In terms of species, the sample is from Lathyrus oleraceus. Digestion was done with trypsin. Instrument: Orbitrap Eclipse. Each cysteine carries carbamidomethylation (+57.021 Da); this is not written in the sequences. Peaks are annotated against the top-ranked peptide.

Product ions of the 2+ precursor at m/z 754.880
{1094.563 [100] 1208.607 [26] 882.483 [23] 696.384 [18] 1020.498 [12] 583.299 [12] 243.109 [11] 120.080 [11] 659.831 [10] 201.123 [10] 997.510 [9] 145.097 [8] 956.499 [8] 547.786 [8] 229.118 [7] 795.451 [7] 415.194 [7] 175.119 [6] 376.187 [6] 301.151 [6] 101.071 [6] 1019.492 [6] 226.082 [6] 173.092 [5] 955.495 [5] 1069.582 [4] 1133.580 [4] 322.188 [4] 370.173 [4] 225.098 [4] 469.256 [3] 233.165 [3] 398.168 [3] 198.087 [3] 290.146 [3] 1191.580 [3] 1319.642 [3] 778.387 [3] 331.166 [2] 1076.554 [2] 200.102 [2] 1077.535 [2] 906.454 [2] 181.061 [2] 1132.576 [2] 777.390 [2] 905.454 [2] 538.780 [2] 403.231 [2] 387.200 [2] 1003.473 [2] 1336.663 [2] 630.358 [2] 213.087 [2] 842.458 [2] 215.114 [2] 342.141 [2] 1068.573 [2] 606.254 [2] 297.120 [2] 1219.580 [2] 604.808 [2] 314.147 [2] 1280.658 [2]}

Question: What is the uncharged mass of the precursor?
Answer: First m/z − 1.00728, then × 2: 1507.745 Da.

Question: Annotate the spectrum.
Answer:
Q immonium 101.071
F immonium 120.080
a2 145.097
b2 173.092
y1 175.119
internal AQ 200.102
internal PD 213.087
internal QN-28 215.114
internal QN 243.109
b3 301.151
internal AQN 314.147
y2 322.188
a4 387.200
b4-17 398.168
b4 415.194
y3 469.256
y9-18(2+) 538.780
y9(2+) 547.786
y4 583.299
y10(2+) 604.808
y11-18(2+) 659.831
y5 696.384
y6 795.451
y7 882.483
y8 997.510
y9-18 1076.554
y9-17 1077.535
y9 1094.563
y10-17 1191.580
y10 1208.607
y11-17 1319.642
y11 1336.663

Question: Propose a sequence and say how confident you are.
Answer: TAQNPDSVINFFR
Assignment confidence: secure
Lower-ranked matches: n/a

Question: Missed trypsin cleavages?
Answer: None.

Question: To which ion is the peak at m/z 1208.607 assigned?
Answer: Ion: y10. m/z: 1208.607. Corresponds to the last 10 residues (NPDSVINFFR), charge 1+.

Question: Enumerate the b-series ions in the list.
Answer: b2, b3 and b4.